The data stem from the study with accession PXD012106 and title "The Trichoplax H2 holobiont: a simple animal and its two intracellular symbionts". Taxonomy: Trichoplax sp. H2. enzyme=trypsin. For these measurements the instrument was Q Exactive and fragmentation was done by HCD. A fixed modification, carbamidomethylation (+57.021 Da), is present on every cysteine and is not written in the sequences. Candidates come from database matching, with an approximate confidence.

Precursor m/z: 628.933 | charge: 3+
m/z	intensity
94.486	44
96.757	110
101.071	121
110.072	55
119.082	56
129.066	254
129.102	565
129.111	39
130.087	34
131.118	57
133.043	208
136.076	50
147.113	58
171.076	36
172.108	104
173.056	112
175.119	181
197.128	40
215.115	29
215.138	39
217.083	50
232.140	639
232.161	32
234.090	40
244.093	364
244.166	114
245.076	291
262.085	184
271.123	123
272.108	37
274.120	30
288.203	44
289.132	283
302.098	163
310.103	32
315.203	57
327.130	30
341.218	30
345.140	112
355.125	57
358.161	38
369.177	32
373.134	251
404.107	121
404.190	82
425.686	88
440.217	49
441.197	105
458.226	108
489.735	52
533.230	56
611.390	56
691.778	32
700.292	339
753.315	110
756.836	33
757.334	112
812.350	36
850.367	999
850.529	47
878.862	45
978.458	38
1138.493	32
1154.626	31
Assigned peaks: 175.119 = y(1); 232.140 = y(2); 404.190 = y(4); 533.230 = y(5); 753.315 = y(7); 850.367 = y(8); 425.686 = y(8)(2+); 978.458 = y(9); 489.735 = y(9)(2+); 1138.493 = y(10); 700.292 = y(12)(2+); 756.836 = y(13)(2+); 878.862 = y(15)(2+); 129.066 = b(2); 244.093 = b(3); 373.134 = b(4); 215.115 = y(2)-NH3; 691.778 = y(12)-NH3(2+); 812.350 = y(14)-H2O(2+); 355.125 = b(4)-H2O; 101.071 = a(2); 345.140 = a(4); 173.056 = int(GD); 217.083 = int(DE-CO); 234.090 = int(CT-CO); 245.076 = int(DE); 262.085 = int(CT); 274.120 = int(IC); 289.132 = int(CK); 302.098 = int(GDE); 358.161 = int(DEI); 133.043 = imm. C(cam); 136.076 = imm. Y
Rank 1: AGDEICTCKPGYEGDGR (confident, 99%)
Theoretical neutral mass: 1883.7778 Da
Intensity explained: 69%
Residues whose order the peaks leave open: A1-G2, C6-T7, G11-Y12, G14-D15